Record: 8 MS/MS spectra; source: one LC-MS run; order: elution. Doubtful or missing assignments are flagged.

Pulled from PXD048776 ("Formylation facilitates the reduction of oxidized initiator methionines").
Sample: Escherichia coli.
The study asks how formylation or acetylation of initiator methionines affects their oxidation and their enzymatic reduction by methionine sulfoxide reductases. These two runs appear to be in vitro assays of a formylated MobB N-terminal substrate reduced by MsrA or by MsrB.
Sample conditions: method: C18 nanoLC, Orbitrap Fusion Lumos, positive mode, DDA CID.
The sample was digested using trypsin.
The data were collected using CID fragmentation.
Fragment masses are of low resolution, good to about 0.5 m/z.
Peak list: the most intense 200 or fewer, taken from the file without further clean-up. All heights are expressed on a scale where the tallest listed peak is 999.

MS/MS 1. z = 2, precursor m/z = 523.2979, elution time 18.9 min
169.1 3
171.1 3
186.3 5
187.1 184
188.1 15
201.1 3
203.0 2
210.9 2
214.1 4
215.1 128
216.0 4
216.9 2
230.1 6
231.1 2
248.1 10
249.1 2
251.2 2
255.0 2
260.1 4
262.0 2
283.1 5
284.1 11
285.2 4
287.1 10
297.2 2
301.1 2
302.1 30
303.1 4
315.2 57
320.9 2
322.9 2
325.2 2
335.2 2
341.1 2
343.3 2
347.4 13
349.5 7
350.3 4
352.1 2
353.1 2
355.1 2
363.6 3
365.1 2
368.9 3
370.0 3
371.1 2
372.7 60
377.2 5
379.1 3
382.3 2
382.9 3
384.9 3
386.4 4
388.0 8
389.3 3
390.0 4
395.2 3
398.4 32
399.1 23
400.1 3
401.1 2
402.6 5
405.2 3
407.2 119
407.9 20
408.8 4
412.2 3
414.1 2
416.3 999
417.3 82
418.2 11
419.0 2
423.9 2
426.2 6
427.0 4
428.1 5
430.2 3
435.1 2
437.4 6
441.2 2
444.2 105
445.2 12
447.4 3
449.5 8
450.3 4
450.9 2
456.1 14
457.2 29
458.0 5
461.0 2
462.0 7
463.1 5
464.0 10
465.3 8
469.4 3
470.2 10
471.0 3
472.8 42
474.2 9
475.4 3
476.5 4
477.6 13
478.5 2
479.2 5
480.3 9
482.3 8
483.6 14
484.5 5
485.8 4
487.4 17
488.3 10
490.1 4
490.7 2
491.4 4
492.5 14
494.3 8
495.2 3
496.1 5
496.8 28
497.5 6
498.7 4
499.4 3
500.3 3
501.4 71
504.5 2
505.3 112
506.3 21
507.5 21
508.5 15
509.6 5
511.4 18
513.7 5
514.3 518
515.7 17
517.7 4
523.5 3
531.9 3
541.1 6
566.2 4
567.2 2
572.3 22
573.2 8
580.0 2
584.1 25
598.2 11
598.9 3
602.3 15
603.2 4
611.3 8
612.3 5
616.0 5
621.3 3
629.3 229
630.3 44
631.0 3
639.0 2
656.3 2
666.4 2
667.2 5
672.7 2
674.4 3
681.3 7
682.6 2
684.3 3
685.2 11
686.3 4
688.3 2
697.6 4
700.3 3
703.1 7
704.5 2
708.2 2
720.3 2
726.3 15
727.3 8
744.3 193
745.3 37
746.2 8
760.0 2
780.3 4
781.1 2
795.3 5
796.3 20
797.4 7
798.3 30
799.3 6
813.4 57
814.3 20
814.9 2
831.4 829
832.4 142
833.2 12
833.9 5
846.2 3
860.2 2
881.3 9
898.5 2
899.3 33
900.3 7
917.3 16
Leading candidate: TLSN[+0.9840]GKPVTK (near certain)
Modifications: deamidation on N4; Elemental formula: C45H80N12O16; Calculated monoisotopic mass: 1044.5815 Da; Error: -0.3 ppm; Protein's organism: Escherichia coli
Fragment annotation:
| m/z | ion |
|---|---|
| 187.1 | a2+ |
| 215.1 | b2+ |
| 302.1 | b3+ |
| 315.2 | y6++ |
| 372.7 | y7++ |
| 407.2 | y8-H2O++ |
| 416.3 | y8++ |
| 444.2 | y4+ |
| 445.2 | y4+ iso1 |
| 457.2 | b5-NH3+ |
| 458.0 | b5-NH3+ iso1 |
| 472.8 | y9++ |
| 514.3 | p-H2O++ |
| 572.3 | y5+ |
| 573.2 | y5+ iso1 |
| 629.3 | y6+ |
| 630.3 | y6+ iso1 |
| 744.3 | y7+ |
| 745.3 | y7+ iso1 |
| 798.3 | b8+ |
| 799.3 | b8+ iso1 |
| 813.4 | y8-H2O+ |
| 831.4 | y8+ |
| 832.4 | y8+ iso1 |
| 899.3 | b9+ |
| 900.3 | b9+ iso1 |

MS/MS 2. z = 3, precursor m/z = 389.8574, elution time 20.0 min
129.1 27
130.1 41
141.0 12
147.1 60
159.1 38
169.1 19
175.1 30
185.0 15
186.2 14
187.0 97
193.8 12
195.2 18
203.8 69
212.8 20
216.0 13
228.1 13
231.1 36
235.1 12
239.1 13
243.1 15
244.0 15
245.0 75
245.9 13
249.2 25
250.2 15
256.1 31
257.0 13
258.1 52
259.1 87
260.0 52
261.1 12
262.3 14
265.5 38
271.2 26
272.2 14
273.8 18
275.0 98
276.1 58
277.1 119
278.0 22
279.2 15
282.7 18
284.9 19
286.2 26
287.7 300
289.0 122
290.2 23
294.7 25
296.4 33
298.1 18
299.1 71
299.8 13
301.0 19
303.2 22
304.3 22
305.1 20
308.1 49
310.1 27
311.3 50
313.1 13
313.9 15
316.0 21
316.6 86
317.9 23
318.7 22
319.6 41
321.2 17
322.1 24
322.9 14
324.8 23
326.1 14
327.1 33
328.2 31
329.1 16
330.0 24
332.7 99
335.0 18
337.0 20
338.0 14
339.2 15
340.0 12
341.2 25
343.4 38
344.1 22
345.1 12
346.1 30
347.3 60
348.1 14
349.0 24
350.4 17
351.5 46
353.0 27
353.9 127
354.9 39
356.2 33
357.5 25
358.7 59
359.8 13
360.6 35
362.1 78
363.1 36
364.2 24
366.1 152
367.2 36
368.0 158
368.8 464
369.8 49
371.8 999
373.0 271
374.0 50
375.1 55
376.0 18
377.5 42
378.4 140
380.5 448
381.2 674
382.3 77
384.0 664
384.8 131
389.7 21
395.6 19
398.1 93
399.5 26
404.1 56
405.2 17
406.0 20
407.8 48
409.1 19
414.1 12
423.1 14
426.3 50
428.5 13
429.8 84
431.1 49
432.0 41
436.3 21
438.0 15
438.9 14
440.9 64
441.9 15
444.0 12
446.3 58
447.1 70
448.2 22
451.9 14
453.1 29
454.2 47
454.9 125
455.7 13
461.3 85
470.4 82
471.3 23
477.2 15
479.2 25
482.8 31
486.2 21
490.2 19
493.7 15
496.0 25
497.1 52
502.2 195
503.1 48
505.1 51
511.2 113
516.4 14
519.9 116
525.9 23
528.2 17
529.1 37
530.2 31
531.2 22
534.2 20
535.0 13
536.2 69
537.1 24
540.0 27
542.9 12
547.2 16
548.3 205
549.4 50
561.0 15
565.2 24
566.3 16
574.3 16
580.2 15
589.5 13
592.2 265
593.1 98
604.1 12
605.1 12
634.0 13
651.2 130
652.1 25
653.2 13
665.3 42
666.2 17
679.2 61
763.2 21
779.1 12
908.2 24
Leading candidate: HHNQDM[+31.9898]IIK (very likely)
Modifications: dioxidation on M6; Elemental formula: C48H78N16O16S; Calculated monoisotopic mass: 1166.5502 Da; Error: +0.1 ppm; Protein's organism: Escherichia coli
Fragment annotation:
| m/z | ion |
|---|---|
| 147.1 | y1+ |
| 187.0 | y3++ |
| 259.1 | b4++ |
| 275.0 | b2+ |
| 316.6 | b5++ |
| 381.2 | y6-H2O++ |
| 384.0 | p-H2O+++ |
| 398.1 | b6++ |
| 454.9 | b7++ |
| 502.2 | b8-H2O++ |
| 511.2 | b8++ |
| 536.2 | y4+ |
| 537.1 | y4+ iso1 |
| 651.2 | y5+ |
| 652.1 | y5+ iso1 |
| 908.2 | b7+ |

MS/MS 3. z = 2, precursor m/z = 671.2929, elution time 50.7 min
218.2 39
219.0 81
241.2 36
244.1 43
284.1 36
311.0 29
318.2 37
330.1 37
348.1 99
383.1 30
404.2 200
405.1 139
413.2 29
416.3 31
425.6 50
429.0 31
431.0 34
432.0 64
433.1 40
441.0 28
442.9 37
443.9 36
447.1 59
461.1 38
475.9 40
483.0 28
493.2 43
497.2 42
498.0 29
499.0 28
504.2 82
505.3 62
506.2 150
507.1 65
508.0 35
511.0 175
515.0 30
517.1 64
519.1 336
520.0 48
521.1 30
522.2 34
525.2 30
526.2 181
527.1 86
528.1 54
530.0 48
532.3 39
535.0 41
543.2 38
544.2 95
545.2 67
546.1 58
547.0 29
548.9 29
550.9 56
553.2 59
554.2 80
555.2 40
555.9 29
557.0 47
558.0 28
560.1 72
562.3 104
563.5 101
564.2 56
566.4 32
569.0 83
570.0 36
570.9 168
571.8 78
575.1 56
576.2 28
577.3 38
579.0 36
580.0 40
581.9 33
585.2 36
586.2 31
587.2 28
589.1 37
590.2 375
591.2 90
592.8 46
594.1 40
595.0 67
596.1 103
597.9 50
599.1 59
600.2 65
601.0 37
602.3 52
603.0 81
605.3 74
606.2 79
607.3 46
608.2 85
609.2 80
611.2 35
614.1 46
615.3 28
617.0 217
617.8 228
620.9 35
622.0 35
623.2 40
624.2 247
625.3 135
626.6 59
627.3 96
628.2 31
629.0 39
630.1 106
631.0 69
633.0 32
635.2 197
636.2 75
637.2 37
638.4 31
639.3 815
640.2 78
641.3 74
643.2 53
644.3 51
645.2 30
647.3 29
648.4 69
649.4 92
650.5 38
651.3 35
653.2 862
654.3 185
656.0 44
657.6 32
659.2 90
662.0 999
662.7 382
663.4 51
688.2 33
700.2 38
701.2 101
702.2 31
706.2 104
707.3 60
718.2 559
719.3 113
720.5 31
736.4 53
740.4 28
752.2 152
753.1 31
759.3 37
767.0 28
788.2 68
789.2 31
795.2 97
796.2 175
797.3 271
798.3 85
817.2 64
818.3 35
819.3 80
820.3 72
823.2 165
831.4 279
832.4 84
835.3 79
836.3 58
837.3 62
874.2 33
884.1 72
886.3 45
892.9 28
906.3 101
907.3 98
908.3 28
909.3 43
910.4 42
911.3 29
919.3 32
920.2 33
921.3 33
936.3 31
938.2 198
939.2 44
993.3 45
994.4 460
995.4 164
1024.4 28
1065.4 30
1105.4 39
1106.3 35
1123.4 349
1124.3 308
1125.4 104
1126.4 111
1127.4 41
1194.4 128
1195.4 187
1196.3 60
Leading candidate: M[+15.9949]AEM[+31.9898]IQADWAK (very likely)
Modifications: oxidation on M1 and dioxidation on M4; Elemental formula: C56H88N14O20S2; Calculated monoisotopic mass: 1340.5741 Da; Error: -2.1 ppm; Protein's organism: Escherichia coli
Fragment annotation:
| m/z | ion |
|---|---|
| 219.0 | b2+ |
| 348.1 | b3+ |
| 404.2 | y3+ |
| 511.0 | b4+ |
| 519.1 | y4+ |
| 520.0 | y4+ iso1 |
| 562.3 | y9++ |
| 590.2 | y5+ |
| 591.2 | y5+ iso1 |
| 624.2 | b5+ |
| 625.3 | b5+ iso1 |
| 662.0 | p-H2O++ |
| 700.2 | y6-H2O+ |
| 718.2 | y6+ |
| 719.3 | y6+ iso1 |
| 752.2 | b6+ |
| 753.1 | b6+ iso1 |
| 823.2 | b7+ |
| 831.4 | y7+ |
| 832.4 | y7+ iso1 |
| 938.2 | b8+ |
| 939.2 | b8+ iso1 |
| 994.4 | y8+ |
| 995.4 | y8+ iso1 |
| 1105.4 | y9-H2O+ |
| 1123.4 | y9+ |
| 1194.4 | y10+ |
| 1195.4 | b10+ |
| 1196.3 | b10+ iso1 |

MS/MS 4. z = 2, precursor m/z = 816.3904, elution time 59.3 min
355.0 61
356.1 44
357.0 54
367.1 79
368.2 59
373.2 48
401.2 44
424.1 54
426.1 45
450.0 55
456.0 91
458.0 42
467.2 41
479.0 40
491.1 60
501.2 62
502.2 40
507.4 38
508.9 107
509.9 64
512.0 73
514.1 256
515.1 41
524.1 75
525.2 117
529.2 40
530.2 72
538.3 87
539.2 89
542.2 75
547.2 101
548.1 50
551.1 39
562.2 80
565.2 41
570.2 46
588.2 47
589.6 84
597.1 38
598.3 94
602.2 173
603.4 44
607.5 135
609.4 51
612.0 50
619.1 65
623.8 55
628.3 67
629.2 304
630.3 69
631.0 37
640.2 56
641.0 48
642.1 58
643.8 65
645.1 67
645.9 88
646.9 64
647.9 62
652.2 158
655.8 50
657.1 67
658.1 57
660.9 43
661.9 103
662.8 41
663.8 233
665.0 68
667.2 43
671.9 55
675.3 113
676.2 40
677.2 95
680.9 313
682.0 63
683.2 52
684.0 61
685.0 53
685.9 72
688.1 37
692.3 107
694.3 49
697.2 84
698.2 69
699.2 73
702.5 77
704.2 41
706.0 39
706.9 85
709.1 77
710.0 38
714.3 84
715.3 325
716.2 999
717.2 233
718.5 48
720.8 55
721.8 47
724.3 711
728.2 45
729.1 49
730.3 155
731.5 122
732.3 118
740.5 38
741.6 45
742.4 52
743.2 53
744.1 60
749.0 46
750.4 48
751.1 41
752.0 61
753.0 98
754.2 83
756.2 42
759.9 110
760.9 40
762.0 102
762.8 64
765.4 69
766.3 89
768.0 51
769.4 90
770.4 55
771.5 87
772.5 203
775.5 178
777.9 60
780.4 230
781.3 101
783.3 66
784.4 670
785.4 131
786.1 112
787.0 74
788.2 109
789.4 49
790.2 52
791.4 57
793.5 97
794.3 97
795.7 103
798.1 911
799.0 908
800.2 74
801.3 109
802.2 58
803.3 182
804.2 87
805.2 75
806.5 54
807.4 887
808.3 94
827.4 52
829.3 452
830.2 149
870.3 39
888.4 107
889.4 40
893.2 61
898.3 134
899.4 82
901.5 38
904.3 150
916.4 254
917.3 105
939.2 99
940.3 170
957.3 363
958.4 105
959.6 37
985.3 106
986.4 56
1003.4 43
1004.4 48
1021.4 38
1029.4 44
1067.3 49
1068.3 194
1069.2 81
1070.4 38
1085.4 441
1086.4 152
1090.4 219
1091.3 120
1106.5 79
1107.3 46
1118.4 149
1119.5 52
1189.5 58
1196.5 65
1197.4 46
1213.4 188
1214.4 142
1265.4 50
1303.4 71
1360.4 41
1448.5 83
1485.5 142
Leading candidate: IASFQQQLSDM[+15.9949]GYK (near certain)
Modifications: oxidation on M11; Elemental formula: C71H110N18O24S; Calculated monoisotopic mass: 1630.7661 Da; Error: +0.1 ppm; Protein's organism: Escherichia coli; Peptide ends: one end was not made by the enzyme
Fragment annotation:
| m/z | ion |
|---|---|
| 367.1 | y3+ |
| 401.2 | b4-H2O+ |
| 514.1 | y4+ |
| 515.1 | y4+ iso1 |
| 529.2 | b5-H2O+ |
| 530.2 | b5-NH3+ |
| 547.2 | b5+ |
| 548.1 | b5+ iso1 |
| 629.2 | y5+ |
| 630.3 | y5+ iso1 |
| 675.3 | b6+ |
| 676.2 | b6+ iso1 |
| 680.9 | y11++ |
| 699.2 | y6-NH3+ |
| 715.3 | y12-H2O++ |
| 716.2 | y6+ |
| 717.2 | y6+ iso1 |
| 724.3 | y12++ |
| 759.9 | y13++ |
| 803.3 | b7+ |
| 804.2 | b7+ iso1 |
| 807.4 | p-H2O++ |
| 829.3 | y7+ |
| 830.2 | y7+ iso1 |
| 888.4 | a8+ |
| 898.3 | b8-H2O+ |
| 916.4 | b8+ |
| 917.3 | b8+ iso1 |
| 940.3 | y8-NH3+ |
| 957.3 | y8+ |
| 958.4 | y8+ iso1 |
| 1003.4 | b9+ |
| 1067.3 | y9-H2O+ |
| 1085.4 | y9+ |
| 1086.4 | y9+ iso1 |
| 1118.4 | b10+ |
| 1119.5 | b10+ iso1 |
| 1196.5 | y10-NH3+ |
| 1197.4 | y10-NH3+ iso1 |
| 1213.4 | y10+ |
| 1214.4 | y10+ iso1 |
| 1265.4 | b11+ |
| 1485.5 | b13+ |

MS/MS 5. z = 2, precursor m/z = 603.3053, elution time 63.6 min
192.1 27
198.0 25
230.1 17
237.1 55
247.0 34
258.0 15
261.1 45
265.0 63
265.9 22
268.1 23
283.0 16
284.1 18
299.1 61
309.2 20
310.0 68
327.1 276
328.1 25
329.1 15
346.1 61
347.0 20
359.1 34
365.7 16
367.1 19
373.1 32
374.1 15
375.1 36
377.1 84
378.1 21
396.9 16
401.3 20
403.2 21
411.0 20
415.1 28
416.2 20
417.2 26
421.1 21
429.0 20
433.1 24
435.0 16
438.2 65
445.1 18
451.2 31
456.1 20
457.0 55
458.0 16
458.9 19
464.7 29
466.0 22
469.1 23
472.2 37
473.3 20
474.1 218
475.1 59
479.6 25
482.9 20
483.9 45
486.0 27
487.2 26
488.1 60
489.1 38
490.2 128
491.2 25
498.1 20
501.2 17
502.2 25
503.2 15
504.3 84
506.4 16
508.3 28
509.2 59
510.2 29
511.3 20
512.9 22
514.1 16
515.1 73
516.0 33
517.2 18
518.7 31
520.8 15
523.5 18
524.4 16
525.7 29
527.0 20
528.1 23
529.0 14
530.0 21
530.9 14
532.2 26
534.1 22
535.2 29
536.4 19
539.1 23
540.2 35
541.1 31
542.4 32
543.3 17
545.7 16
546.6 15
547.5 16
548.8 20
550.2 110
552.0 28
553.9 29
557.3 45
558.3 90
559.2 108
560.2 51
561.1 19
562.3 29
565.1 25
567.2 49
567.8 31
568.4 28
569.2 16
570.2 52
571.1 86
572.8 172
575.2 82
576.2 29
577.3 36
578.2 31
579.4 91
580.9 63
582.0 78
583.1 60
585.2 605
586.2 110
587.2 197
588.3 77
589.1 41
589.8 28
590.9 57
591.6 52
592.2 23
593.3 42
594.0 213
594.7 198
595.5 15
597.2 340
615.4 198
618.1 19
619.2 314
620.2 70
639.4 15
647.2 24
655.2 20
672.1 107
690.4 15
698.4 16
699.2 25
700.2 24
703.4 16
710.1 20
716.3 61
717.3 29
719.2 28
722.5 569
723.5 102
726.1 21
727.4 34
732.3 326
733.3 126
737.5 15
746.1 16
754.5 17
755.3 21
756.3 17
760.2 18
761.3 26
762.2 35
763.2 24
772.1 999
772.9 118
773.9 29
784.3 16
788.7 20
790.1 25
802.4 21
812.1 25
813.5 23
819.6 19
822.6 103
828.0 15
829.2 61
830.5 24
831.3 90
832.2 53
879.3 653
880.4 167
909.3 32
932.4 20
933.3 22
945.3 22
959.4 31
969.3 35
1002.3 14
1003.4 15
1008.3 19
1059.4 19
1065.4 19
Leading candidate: [+26.0157]-NGEFIEITEK (very likely)
Modifications: an acetaldehyde adduct on the N-terminus; Calculated monoisotopic mass: 1204.5976 Da; Error: -1.3 ppm; Protein's organism: Escherichia coli
Fragment annotation:
| m/z | ion |
|---|---|
| 198.0 | b2+ |
| 327.1 | b3+ |
| 377.1 | y3+ |
| 378.1 | y3+ iso1 |
| 456.1 | b4-H2O+ |
| 472.2 | y4-H2O+ |
| 474.1 | b4+ |
| 475.1 | b4+ iso1 |
| 490.2 | y4+ |
| 491.2 | y4+ iso1 |
| 559.2 | a5+ |
| 570.2 | b5-NH3+ |
| 587.2 | b5+ |
| 588.3 | b5+ iso1 |
| 619.2 | y5+ |
| 620.2 | y5+ iso1 |
| 699.2 | b6-NH3+ |
| 716.3 | b6+ |
| 717.3 | b6+ iso1 |
| 732.3 | y6+ |
| 733.3 | y6+ iso1 |
| 829.2 | b7+ |
| 879.3 | y7+ |
| 880.4 | y7+ iso1 |

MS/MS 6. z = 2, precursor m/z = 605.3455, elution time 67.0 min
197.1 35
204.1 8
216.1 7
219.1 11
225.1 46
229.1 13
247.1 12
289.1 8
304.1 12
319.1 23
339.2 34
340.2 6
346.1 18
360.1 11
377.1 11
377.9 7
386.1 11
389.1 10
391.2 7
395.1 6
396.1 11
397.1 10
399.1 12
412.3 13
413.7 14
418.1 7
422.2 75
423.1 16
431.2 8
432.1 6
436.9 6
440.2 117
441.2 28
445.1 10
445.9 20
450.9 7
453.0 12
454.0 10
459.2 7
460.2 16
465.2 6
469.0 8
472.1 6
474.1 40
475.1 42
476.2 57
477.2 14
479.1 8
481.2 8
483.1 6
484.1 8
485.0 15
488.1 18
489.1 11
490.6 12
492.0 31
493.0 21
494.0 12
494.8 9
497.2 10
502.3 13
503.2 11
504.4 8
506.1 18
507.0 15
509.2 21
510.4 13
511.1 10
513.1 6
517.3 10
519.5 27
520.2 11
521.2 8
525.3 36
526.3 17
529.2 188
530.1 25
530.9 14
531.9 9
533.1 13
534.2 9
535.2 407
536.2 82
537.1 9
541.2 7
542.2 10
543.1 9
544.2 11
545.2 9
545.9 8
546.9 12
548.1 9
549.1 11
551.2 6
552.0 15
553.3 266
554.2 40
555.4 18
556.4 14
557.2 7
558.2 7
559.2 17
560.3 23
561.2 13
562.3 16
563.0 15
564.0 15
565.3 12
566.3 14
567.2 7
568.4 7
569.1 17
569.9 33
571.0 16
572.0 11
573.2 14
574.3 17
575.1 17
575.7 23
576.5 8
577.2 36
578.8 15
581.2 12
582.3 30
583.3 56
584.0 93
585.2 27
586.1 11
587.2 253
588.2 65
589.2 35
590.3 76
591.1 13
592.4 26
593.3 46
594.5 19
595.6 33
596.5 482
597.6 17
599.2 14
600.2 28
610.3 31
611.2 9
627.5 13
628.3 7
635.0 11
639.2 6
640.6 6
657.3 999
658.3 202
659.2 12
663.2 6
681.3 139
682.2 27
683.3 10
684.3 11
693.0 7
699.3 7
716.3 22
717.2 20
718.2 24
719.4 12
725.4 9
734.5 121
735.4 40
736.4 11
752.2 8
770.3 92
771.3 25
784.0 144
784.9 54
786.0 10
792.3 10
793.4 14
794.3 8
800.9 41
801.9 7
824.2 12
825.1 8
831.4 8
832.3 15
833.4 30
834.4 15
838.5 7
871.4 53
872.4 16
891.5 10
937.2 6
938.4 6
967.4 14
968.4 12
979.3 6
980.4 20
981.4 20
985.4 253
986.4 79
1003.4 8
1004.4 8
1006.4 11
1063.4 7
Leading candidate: [+26.0157]-VVNTLGAPIDGK (very likely)
Modifications: an acetaldehyde adduct on the N-terminus; Calculated monoisotopic mass: 1208.6765 Da; Error: -0.0 ppm; Protein's organism: Escherichia coli
Fragment annotation:
| m/z | ion |
|---|---|
| 197.1 | a2+ |
| 225.1 | b2+ |
| 319.1 | y3+ |
| 339.2 | b3+ |
| 422.2 | b4-H2O+ |
| 440.2 | b4+ |
| 441.2 | b4+ iso1 |
| 525.3 | a5+ |
| 529.2 | y5+ |
| 530.1 | y5+ iso1 |
| 535.2 | b5-H2O+ |
| 553.3 | b5+ |
| 554.2 | b5+ iso1 |
| 593.3 | b6-NH3+ |
| 594.5 | b6-NH3+ iso1 |
| 596.5 | p-H2O++ |
| 600.2 | y6+ |
| 610.3 | b6+ |
| 611.2 | b6+ iso1 |
| 657.3 | y7+ |
| 658.3 | y7+ iso1 |
| 681.3 | b7+ |
| 682.2 | b7+ iso1 |
| 770.3 | y8+ |
| 771.3 | y8+ iso1 |
| 871.4 | y9+ |
| 872.4 | y9+ iso1 |
| 985.4 | y10+ |
| 986.4 | y10+ iso1 |

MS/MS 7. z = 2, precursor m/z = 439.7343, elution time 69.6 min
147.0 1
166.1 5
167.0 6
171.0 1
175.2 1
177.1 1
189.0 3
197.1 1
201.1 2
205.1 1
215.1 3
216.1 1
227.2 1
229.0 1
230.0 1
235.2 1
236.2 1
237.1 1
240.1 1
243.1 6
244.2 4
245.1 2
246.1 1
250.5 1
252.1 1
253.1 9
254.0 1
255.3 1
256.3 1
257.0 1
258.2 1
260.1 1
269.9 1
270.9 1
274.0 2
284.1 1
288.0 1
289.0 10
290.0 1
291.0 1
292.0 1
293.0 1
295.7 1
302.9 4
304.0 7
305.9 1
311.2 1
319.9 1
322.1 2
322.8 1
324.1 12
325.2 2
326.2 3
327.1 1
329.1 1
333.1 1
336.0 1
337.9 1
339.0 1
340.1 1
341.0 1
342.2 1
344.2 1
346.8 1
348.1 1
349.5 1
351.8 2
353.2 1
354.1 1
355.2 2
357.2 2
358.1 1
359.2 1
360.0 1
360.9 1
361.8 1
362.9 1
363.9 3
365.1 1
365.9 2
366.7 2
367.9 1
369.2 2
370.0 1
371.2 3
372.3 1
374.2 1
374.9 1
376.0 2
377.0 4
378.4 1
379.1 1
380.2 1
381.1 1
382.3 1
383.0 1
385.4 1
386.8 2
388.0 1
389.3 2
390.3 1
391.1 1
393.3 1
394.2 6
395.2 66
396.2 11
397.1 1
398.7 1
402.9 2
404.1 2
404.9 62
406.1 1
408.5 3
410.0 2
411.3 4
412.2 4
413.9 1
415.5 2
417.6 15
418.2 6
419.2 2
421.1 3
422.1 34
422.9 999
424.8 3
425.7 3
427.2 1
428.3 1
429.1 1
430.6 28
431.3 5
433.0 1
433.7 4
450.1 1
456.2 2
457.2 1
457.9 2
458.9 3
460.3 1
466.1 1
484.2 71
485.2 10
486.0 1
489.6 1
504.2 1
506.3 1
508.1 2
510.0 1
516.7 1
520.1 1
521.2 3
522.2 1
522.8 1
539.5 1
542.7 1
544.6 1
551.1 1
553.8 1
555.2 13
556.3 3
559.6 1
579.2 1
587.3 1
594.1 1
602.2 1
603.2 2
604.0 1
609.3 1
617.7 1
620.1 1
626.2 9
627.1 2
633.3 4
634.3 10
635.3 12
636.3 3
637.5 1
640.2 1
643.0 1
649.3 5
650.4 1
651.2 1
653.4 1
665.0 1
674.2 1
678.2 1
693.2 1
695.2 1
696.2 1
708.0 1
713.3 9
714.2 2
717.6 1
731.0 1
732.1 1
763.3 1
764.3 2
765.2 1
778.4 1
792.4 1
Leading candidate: VAEAIAASF (likely)
Fragment annotation:
| m/z | ion |
|---|---|
| 395.2 | y4+ |
| 396.2 | y4+ iso1 |
| 430.6 | p-H2O++ |
| 484.2 | b5+ |
| 485.2 | b5+ iso1 |

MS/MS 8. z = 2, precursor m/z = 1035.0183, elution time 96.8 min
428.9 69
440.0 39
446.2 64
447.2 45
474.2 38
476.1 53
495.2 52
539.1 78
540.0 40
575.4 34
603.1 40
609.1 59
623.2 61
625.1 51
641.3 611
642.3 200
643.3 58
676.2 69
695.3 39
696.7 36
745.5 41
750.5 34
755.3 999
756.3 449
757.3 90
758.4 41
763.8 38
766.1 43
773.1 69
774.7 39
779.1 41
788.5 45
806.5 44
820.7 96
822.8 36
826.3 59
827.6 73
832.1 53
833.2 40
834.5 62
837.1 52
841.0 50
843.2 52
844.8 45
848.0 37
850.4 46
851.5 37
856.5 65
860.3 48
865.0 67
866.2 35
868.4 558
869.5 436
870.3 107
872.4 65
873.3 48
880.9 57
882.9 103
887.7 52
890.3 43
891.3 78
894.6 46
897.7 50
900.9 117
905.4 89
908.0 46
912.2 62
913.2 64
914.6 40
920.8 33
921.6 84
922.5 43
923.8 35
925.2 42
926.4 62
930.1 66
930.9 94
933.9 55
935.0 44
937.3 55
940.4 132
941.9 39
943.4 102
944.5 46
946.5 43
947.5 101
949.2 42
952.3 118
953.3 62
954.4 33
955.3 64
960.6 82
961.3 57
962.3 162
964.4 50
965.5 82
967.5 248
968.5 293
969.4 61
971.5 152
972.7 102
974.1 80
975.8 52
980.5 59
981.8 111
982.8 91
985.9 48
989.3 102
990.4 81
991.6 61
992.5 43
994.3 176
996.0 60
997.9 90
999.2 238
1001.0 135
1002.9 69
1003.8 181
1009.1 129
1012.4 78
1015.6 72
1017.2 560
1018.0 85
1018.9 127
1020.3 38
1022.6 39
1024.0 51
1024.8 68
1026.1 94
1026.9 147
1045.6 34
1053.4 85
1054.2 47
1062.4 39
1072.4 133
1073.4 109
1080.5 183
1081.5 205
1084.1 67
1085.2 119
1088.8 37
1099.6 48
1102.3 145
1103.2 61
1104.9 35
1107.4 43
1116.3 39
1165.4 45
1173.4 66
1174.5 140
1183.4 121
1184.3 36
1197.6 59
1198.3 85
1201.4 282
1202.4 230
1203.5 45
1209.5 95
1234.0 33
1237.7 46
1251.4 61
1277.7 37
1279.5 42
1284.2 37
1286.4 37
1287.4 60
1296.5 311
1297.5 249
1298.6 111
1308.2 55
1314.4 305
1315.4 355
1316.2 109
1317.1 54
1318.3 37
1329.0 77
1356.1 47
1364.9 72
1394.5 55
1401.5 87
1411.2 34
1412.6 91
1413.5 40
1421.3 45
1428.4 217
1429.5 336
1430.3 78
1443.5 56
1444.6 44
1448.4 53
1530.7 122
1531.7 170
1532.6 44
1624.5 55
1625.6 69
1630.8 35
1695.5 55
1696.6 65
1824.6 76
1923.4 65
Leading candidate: M[+15.9949]EM[+31.9898]VSFSELVLNPVAQVK (very likely)
Modifications: oxidation on M1 and dioxidation on M3; Elemental formula: C90H149N21O30S2; Calculated monoisotopic mass: 2068.0221 Da; Error: -0.0 ppm; Protein's organism: Escherichia coli
Fragment annotation:
| m/z | ion |
|---|---|
| 440.0 | b3+ |
| 539.1 | b4+ |
| 623.2 | y6-H2O+ |
| 641.3 | y6+ |
| 642.3 | y6+ iso1 |
| 755.3 | y7+ |
| 756.3 | y7+ iso1 |
| 773.1 | b6+ |
| 850.4 | y8-H2O+ |
| 868.4 | y8+ |
| 967.5 | y9+ |
| 989.3 | b8+ |
| 990.4 | b8+ iso1 |
| 1026.1 | p-H2O++ |
| 1080.5 | y10+ |
| 1102.3 | b9+ |
| 1103.2 | b9+ iso1 |
| 1183.4 | b10-H2O+ |
| 1184.3 | b10-H2O+ iso1 |
| 1201.4 | b10+ |
| 1202.4 | b10+ iso1 |
| 1209.5 | y11+ |
| 1296.5 | y12+ or b11-H2O+ |
| 1314.4 | b11+ |
| 1428.4 | b12+ |
| 1530.7 | y14+ |
| 1624.5 | b14+ |
| 1625.6 | b14+ iso1 |